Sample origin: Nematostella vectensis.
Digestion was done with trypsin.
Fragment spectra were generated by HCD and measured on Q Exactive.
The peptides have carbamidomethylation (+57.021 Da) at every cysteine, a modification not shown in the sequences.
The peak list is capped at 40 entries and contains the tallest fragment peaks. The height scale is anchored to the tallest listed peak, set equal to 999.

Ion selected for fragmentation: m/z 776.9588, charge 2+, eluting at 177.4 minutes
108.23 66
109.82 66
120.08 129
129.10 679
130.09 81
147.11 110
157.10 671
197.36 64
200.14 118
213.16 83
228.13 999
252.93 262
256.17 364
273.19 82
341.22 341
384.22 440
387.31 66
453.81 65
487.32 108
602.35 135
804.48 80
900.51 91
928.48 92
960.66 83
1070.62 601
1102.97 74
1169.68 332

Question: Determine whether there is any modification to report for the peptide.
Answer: Yes, list carbamylation on the N-terminus.

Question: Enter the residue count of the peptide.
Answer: 14 residues long.

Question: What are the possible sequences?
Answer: (+43.01)-IVQVGLNALDNILK (0.85)

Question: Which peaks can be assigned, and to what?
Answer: a1 = 129.10; y1-NH3 = 130.09; y1 = 147.11; b1 = 157.10; internal VQ-CO = 200.14; internal VQ = 228.13; b2 = 256.17; internal NIL = 341.22; b3 = 384.22; y4 = 487.32; y5 = 602.35; y8 = 900.51; y10 = 1070.62; y11 = 1169.68

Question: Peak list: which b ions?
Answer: b1, b2 and b3.